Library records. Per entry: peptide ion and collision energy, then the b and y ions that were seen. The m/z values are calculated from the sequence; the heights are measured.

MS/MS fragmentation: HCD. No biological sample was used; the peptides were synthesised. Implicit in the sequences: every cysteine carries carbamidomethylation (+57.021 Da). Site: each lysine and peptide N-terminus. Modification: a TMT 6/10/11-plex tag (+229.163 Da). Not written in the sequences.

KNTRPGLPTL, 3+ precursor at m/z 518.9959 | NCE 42
moz:132.102, int:100, annotation:y1
moz:233.150, int:66, annotation:y2
moz:294.218, int:22, annotation:b1(2+)
moz:330.202, int:88, annotation:y3
moz:351.239, int:19, annotation:b2(2+)
moz:377.235, int:34, annotation:y7(2+)
moz:401.763, int:25, annotation:b3(2+)
moz:479.814, int:38, annotation:b4(2+)
moz:500.308, int:3, annotation:y5
moz:528.340, int:9, annotation:b5(2+)
moz:556.851, int:88, annotation:b6(2+)
moz:587.428, int:9, annotation:b1
moz:597.361, int:22, annotation:y6
moz:613.393, int:78, annotation:b7(2+)
moz:661.919, int:3, annotation:b8(2+)
moz:712.443, int:12, annotation:b9(2+)
moz:753.462, int:6, annotation:y7
moz:802.519, int:3, annotation:b3
moz:854.509, int:3, annotation:y8
moz:968.552, int:16, annotation:y9

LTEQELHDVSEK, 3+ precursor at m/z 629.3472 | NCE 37
moz:343.254, int:15, annotation:b1
moz:376.276, int:37, annotation:y1
moz:444.302, int:13, annotation:b2
moz:472.256, int:33, annotation:y6(2+)
moz:505.318, int:24, annotation:y2
moz:528.798, int:4, annotation:y7(2+)
moz:540.798, int:18, annotation:b7(2+)
moz:573.345, int:36, annotation:b3
moz:592.350, int:87, annotation:y3
moz:598.311, int:64, annotation:b8(2+)
moz:647.846, int:5, annotation:b9(2+)
moz:691.419, int:59, annotation:y4
moz:701.403, int:41, annotation:b4
moz:772.394, int:2, annotation:y11(2+)
moz:806.446, int:69, annotation:y5
moz:830.446, int:100, annotation:b5
moz:943.530, int:61, annotation:b6
moz:1056.589, int:2, annotation:y7
moz:1195.616, int:2, annotation:b8

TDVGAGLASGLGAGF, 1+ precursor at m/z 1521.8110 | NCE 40
moz:166.086, int:2, annotation:y1
moz:223.108, int:3, annotation:y2
moz:331.218, int:13, annotation:b1
moz:446.245, int:100, annotation:b2
moz:545.313, int:19, annotation:b3
moz:602.335, int:29, annotation:b4
moz:673.372, int:22, annotation:b5
moz:730.393, int:38, annotation:b6
moz:843.477, int:13, annotation:b7
moz:914.514, int:7, annotation:b8
moz:1001.547, int:2, annotation:b9
moz:1058.568, int:2, annotation:b10

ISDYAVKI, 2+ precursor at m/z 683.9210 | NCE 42
moz:343.254, int:49, annotation:b1
moz:430.286, int:21, annotation:b2
moz:489.360, int:53, annotation:y2
moz:545.313, int:100, annotation:b3
moz:588.428, int:23, annotation:y3
moz:618.374, int:9, annotation:b7(2+)
moz:659.465, int:17, annotation:y4
moz:708.377, int:34, annotation:b4
moz:779.414, int:58, annotation:b5
moz:822.529, int:29, annotation:y5
moz:878.482, int:25, annotation:b6
moz:1024.588, int:20, annotation:y7

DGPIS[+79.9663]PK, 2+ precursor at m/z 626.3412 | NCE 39
moz:345.197, int:52, annotation:b1
moz:376.276, int:30, annotation:y1
moz:402.219, int:27, annotation:b2
moz:473.328, int:100, annotation:y2
moz:499.271, int:9, annotation:b3
moz:612.355, int:15, annotation:b4

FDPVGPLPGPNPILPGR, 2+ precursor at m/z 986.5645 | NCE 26
moz:175.119, int:2, annotation:y1
moz:329.193, int:21, annotation:y3
moz:377.239, int:9, annotation:b1
moz:442.277, int:4, annotation:y4
moz:492.266, int:100, annotation:b2
moz:589.318, int:1, annotation:b3
moz:652.414, int:4, annotation:y6
moz:688.387, int:11, annotation:b4
moz:740.935, int:4, annotation:y15(2+)
moz:745.408, int:7, annotation:b5
moz:798.449, int:2, annotation:y16(2+)
moz:863.510, int:2, annotation:y8
moz:920.531, int:1, annotation:y9
moz:955.545, int:14, annotation:b7
moz:1017.584, int:13, annotation:y10
moz:1109.619, int:1, annotation:b9
moz:1227.721, int:5, annotation:y12
moz:1284.742, int:8, annotation:y13
moz:1320.715, int:2, annotation:b11
moz:1480.863, int:37, annotation:y15
moz:1530.852, int:1, annotation:b13
moz:1595.890, int:3, annotation:y16
moz:1643.936, int:5, annotation:b14

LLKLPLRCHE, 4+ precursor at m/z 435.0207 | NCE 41
moz:148.060, int:16, annotation:y1
moz:285.119, int:8, annotation:y2
moz:343.254, int:48, annotation:b1
moz:406.198, int:2, annotation:y6(2+)
moz:407.302, int:100, annotation:b3(2+)
moz:431.644, int:9, annotation:b7(3+)
moz:445.150, int:5, annotation:y3
moz:456.338, int:21, annotation:b2
moz:463.844, int:30, annotation:b4(2+)
moz:484.988, int:1, annotation:b8(3+)
moz:512.370, int:1, annotation:b5(2+)
moz:568.912, int:7, annotation:b6(2+)
moz:601.251, int:5, annotation:y4
moz:641.369, int:1, annotation:y8(2+)
moz:697.911, int:1, annotation:y9(2+)
moz:714.335, int:5, annotation:y5
moz:726.978, int:2, annotation:b8(2+)
moz:811.388, int:20, annotation:y6
moz:813.596, int:1, annotation:b3
moz:924.472, int:2, annotation:y7

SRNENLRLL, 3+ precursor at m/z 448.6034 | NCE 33
moz:132.102, int:50, annotation:y1
moz:237.155, int:50, annotation:b2(2+)
moz:245.186, int:33, annotation:y2
moz:294.177, int:17, annotation:b3(2+)
moz:317.202, int:17, annotation:b1
moz:358.698, int:67, annotation:b4(2+)
moz:401.287, int:50, annotation:y3
moz:415.720, int:100, annotation:b5(2+)
moz:472.262, int:67, annotation:b6(2+)
moz:514.371, int:50, annotation:y4
moz:628.414, int:50, annotation:y5

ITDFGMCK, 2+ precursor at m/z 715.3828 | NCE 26
moz:343.254, int:51, annotation:b1
moz:376.276, int:20, annotation:y1
moz:444.302, int:15, annotation:b2
moz:536.306, int:15, annotation:y2
moz:559.329, int:100, annotation:b3
moz:667.347, int:8, annotation:y3
moz:724.368, int:20, annotation:y4
moz:763.419, int:9, annotation:b5
moz:871.437, int:78, annotation:y5
moz:894.459, int:9, annotation:b6
moz:986.464, int:17, annotation:y6
moz:1054.490, int:8, annotation:b7
moz:1087.511, int:58, annotation:y7

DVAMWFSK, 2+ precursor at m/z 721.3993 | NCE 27
moz:345.197, int:79, annotation:b1
moz:376.276, int:38, annotation:y1
moz:444.266, int:77, annotation:b2
moz:463.308, int:65, annotation:y2
moz:515.303, int:76, annotation:b3
moz:610.376, int:99, annotation:y3
moz:646.343, int:100, annotation:b4
moz:796.456, int:93, annotation:y4
moz:832.422, int:50, annotation:b5
moz:927.496, int:44, annotation:y5
moz:979.491, int:33, annotation:b6
moz:998.533, int:62, annotation:y6
moz:1066.523, int:16, annotation:b7
moz:1097.602, int:31, annotation:y7

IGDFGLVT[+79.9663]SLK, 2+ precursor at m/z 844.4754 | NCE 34
moz:343.254, int:34, annotation:b1
moz:376.276, int:50, annotation:y1
moz:400.276, int:9, annotation:b2
moz:489.360, int:11, annotation:y2
moz:515.303, int:100, annotation:b3
moz:576.392, int:51, annotation:y3
moz:662.371, int:13, annotation:b4
moz:719.393, int:14, annotation:b5
moz:757.406, int:1, annotation:y4
moz:832.477, int:28, annotation:b6
moz:856.474, int:1, annotation:y5
moz:931.545, int:20, annotation:b7
moz:969.558, int:2, annotation:y6
moz:1026.580, int:3, annotation:y7
moz:1173.648, int:7, annotation:y8
moz:1345.697, int:2, annotation:y10

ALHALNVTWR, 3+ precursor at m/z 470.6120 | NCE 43
moz:175.119, int:18, annotation:y1
moz:276.179, int:51, annotation:b3(2+)
moz:301.207, int:46, annotation:b1
moz:311.697, int:8, annotation:b4(2+)
moz:361.198, int:6, annotation:y2
moz:368.239, int:1, annotation:b5(2+)
moz:414.291, int:100, annotation:b2
moz:425.261, int:2, annotation:b6(2+)
moz:462.246, int:9, annotation:y3
moz:551.350, int:16, annotation:b3
moz:561.314, int:6, annotation:y4
moz:622.387, int:4, annotation:b4
moz:675.357, int:14, annotation:y5
moz:788.441, int:7, annotation:y6
moz:859.478, int:5, annotation:y7